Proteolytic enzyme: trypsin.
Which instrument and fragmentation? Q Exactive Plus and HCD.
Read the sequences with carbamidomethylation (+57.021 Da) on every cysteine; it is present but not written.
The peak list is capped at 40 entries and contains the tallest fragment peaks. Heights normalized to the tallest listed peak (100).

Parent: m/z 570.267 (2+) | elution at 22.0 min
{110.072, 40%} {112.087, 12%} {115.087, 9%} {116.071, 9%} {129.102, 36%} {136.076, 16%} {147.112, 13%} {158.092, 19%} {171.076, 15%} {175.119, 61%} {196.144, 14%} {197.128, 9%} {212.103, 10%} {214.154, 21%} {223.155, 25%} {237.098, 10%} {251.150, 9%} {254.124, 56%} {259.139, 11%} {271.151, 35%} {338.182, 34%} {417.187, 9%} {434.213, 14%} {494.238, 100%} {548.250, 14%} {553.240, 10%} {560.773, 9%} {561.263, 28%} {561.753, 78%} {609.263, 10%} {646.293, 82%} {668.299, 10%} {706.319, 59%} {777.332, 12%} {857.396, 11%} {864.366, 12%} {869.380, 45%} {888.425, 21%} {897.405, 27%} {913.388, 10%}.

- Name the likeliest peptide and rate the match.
  NRYPDMSTR
Est. probability: 99%

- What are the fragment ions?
  112.087 (R-NH3 immonium); 136.076 (Y immonium); 158.092 (y1-NH3); 175.119 (y1); 254.124 (b2-NH3); 259.139 (y2-NH3); 271.151 (b2); 417.187 (b3-NH3); 434.213 (b3); 494.238 (y4); 561.263 (precursor-H2O++); 561.753 (precursor-NH3++); 609.263 (y5); 646.293 (b5); 706.319 (y6); 777.332 (b6); 864.366 (b7); 869.380 (y7)

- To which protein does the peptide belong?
  Pituitary homeobox 2 (PITX2, Q99697), residues 107 to 115; number of other genes with the same peptide: 1.

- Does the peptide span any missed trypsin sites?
  Yes, 1; the enzyme did not cut after R2.

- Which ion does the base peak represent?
  The m/z 494.238 peak is y4, meaning the last 4 residues (MSTR), charge 1+.

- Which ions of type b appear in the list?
  b2, b3, b5, b6 and b7.